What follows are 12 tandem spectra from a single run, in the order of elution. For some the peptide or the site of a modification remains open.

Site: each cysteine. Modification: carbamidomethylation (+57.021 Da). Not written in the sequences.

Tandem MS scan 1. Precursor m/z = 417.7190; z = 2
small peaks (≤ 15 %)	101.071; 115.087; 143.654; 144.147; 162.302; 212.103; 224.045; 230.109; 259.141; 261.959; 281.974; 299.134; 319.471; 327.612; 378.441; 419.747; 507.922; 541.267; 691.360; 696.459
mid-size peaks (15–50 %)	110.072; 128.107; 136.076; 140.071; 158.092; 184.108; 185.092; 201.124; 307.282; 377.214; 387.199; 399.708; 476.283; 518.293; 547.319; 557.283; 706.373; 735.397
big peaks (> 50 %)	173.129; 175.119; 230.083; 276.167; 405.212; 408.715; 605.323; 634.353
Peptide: QTSLETR
Estimated probability: 99%
Peak annotations:
101.071 a1
158.092 y1-NH3
173.129 SL-CO internal
175.119 y1
201.124 SL internal
212.103 b2-H2O
259.141 y2-NH3
276.167 y2
299.134 b3-H2O
387.199 y3-H2O
405.212 y3
408.715 precursor-H2O++
518.293 y4
541.267 b5-H2O
605.323 y5
706.373 y6

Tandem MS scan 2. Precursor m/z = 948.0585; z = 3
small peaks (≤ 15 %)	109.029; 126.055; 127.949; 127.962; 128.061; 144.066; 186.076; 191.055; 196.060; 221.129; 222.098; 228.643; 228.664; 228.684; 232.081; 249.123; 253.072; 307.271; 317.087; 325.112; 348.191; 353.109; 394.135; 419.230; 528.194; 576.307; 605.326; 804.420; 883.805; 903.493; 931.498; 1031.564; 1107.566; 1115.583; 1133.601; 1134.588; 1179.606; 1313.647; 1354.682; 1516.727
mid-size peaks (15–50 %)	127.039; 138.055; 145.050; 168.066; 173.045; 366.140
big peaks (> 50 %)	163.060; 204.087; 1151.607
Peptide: unknown

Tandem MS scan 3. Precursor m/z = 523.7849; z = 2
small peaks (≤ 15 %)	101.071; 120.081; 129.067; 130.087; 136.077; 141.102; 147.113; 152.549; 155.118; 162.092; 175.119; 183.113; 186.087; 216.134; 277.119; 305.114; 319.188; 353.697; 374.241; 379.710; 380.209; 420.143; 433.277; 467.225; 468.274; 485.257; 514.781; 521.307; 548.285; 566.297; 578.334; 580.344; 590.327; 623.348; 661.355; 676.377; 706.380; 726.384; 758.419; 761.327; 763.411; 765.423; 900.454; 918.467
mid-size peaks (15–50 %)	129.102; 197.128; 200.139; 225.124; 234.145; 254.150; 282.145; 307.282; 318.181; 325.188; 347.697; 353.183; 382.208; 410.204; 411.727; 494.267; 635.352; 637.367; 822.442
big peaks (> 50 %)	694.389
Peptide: (-17.03)-QLGAGGFKSKA
Estimated probability: 99%
Peak annotations:
101.071 imm. Q
120.081 imm. F
129.067 GA internal
186.087 GAG internal
197.128 a2
200.139 y2-H2O
216.134 KS internal
225.124 b2
254.150 a3
282.145 b3
319.188 y6++
325.188 a4
347.697 y7++
353.183 b4
382.208 a5
410.204 b5
411.727 y9++
433.277 y4
467.225 b6
468.274 y10++
514.781 precursor-H2O++
580.344 y5
637.367 y6
676.377 y7-H2O
694.389 y7
765.423 y8
822.442 y9

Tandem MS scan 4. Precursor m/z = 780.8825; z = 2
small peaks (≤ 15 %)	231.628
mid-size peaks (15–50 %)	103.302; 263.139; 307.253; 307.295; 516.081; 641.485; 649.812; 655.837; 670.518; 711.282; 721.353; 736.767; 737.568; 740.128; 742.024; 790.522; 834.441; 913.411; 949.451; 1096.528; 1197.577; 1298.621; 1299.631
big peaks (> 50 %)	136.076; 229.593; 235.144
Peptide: YVTTFDLSTDRDK
Estimated probability: 99%
Peak annotations:
136.076 imm. Y
235.144 a2
263.139 b2
649.812 y11++
721.353 y6
834.441 y7
949.451 y8
1096.528 y9
1197.577 y10
1298.621 y11
1299.631 b11

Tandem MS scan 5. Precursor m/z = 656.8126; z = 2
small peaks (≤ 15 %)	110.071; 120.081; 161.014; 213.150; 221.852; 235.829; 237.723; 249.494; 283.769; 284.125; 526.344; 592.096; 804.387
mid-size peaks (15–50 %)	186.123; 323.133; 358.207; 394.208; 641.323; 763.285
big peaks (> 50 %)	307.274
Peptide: (-17.03)-QPNVSYPADPNK
Estimated probability: 90%
Peak annotations:
284.125 PAD internal
323.133 b3
358.207 y3
641.323 y6
804.387 y7

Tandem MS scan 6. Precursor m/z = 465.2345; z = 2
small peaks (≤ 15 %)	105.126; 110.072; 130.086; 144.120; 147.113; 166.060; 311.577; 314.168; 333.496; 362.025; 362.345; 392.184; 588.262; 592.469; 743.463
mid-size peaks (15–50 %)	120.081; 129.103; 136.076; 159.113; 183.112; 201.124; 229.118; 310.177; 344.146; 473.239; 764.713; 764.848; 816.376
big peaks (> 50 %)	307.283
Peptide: LDLDYYK
Estimated probability: 95%
Peak annotations:
129.103 y1-H2O
130.086 y1-NH3
136.076 imm. Y
147.113 y1
201.124 a2
229.118 b2
310.177 y2
344.146 DLD internal
392.184 LDY internal
473.239 y3
588.262 y4
816.376 y6

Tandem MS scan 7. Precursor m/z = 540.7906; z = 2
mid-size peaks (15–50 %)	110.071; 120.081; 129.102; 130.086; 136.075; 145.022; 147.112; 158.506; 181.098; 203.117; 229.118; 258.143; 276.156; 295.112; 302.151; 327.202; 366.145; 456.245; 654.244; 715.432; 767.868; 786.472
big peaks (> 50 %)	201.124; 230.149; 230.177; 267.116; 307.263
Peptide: M(+15.99)FAAALALEK
Estimated probability: 90%
Peak annotations:
120.081 imm. F
129.102 y1-H2O
130.086 y1-NH3
147.112 y1
258.143 y2-H2O
267.116 a2
276.156 y2
295.112 b2
302.151 b3-CH4SO
327.202 AAAL internal
366.145 b3
715.432 y7
786.472 y8

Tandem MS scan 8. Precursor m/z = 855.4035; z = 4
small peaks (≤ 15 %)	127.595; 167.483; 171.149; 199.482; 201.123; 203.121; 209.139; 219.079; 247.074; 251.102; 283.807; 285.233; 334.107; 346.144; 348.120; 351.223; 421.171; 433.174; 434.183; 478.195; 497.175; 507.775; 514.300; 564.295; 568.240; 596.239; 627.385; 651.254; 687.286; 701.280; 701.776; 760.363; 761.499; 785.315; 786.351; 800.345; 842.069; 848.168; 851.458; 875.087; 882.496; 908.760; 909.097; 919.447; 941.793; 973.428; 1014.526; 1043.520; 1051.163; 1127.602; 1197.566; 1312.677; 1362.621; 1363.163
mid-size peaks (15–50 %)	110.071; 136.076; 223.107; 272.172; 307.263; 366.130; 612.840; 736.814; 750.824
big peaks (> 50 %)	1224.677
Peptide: YSDMVVTTEDGHSFHHDHVPIYSHLLEPR
Estimated probability: 99%
Peak annotations:
110.071 imm. H
136.076 imm. Y
201.123 VT internal
219.079 DM-CO internal
223.107 a2
247.074 DM internal
251.102 b2
272.172 y2
334.107 SDM internal
346.144 DMV internal
348.120 b3-H2O
366.130 b3
433.174 SDMV internal
497.175 b4
507.775 y8++
514.300 y4
568.240 a5
596.239 b5
612.840 y10++
627.385 y5
785.315 b14++
851.458 y7
875.087 y22+++
908.760 y23+++
909.097 y23+++ isotope
941.793 y24+++
1014.526 y8
1127.602 y9
1224.677 y10

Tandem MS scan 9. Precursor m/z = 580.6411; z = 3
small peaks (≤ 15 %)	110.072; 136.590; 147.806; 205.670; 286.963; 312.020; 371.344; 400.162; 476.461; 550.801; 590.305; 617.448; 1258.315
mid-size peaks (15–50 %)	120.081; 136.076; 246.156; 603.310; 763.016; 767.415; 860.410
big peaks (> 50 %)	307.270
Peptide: LFHQGALLGEALEDAR
Estimated probability: 90%
Peak annotations:
110.072 imm. H
120.081 imm. F
246.156 y2
603.310 y5
767.415 b7
860.410 y8

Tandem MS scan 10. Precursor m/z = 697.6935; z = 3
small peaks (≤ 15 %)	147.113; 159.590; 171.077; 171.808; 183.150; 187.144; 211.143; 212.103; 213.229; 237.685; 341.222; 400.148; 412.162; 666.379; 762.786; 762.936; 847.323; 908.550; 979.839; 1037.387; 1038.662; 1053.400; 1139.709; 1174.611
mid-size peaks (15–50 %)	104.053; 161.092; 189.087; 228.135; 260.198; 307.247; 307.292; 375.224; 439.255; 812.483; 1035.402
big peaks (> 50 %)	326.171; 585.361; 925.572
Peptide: TSMGTGSDSQTIINLPIDLK
Estimated probability: 90%
Peak annotations:
104.053 imm. M
147.113 y1
161.092 a2
171.077 b2-H2O
183.150 LP-CO internal
189.087 b2
211.143 LP internal
228.135 IN internal
260.198 y2
326.171 PID internal
341.222 IIN internal
375.224 y3
439.255 LPID internal
585.361 y5
812.483 y7
908.550 y8-NH3
925.572 y8
1035.402 b11-H2O
1038.662 y9
1139.709 y10

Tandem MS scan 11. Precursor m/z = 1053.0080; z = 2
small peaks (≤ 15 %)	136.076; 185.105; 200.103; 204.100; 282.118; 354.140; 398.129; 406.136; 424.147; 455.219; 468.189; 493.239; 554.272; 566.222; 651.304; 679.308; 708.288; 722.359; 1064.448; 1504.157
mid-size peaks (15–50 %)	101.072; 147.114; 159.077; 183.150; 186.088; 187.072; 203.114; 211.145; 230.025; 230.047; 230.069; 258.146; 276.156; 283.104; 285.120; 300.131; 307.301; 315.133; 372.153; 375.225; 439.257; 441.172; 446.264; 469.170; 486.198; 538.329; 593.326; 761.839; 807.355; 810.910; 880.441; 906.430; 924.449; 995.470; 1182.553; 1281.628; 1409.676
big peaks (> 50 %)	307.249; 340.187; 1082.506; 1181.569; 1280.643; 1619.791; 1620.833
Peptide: DAQGNPLEVVSDSAEFAVEK
Estimated probability: 99%
Peak annotations:
101.072 imm. Q
147.114 y1
159.077 a2
183.150 PL-CO internal
186.088 QG internal
187.072 b2
200.103 AQ internal
211.145 PL internal
258.146 y2-H2O
276.156 y2
300.131 QGN internal
315.133 b3
340.187 PLE internal
354.140 b4-H2O
372.153 b4
375.225 y3
439.257 PLEV internal
446.264 y4
468.189 b5-H2O
469.170 b5-NH3
486.198 b5
538.329 PLEVV internal
566.222 b6-NH3
593.326 y5
679.308 b7-NH3
722.359 y6
807.355 b8-H2O
880.441 y8
906.430 b9-H2O
924.449 b9
995.470 y9
1082.506 y10
1181.569 y11
1280.643 y12
1409.676 y13
1619.791 y15

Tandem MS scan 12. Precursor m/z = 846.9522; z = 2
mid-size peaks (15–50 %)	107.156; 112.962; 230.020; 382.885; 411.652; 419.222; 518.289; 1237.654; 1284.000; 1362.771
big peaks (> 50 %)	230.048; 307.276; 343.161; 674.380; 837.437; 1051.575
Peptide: LNDLWTLYGVVSGGAK
Estimated probability: 90%
Peak annotations:
343.161 b3
419.222 y5
518.289 y6
674.380 y8
837.437 y9
1051.575 y11
1237.654 y12

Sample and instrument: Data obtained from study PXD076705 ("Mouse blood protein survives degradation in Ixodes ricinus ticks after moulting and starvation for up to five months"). Organism(s): Ixodes ricinus. The study asks whether mouse blood proteins taken up by Ixodes ricinus larvae persist through moulting into nymphs and during later starvation, which is relevant to alpha-Gal sensitisation by ticks. Larvae were fed on mice and moulted into nymphs, and pooled nymphs were analysed at 0, 10 and 20 weeks of starvation. Unfed larvae served as the negative control. Pooled ticks were crushed in PBS with protease inhibitor, then reduced, alkylated and cleaned by SP3. Trypsin/Lys-C digest; nano C18 LC with a 66 min gradient; Q Exactive data-dependent acquisition, top 12. Sample details: material: whole tick protein extract (pooled ticks). Enzyme: trypsin. Run on Q Exactive HF, fragmented with HCD.